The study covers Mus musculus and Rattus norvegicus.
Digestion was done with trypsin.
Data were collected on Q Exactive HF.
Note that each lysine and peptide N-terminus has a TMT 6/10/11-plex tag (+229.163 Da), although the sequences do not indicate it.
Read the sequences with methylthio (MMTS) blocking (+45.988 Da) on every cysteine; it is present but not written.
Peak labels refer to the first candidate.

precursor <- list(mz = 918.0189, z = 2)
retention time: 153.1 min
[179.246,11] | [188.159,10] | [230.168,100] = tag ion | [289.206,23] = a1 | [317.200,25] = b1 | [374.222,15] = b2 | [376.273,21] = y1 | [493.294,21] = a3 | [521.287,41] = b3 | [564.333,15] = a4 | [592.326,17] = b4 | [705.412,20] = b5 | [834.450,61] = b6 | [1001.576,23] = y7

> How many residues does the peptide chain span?
Its length is 13 residues.

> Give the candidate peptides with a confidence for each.
SGFALEPSVENVK (high)

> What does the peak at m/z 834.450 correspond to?
The peak at m/z 834.450 comes from b6, that is, the first 6 residues (SGFALE), charge 1+.

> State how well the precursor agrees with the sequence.
The computed m/z is 918.0194; the error is therefore -0.5 ppm.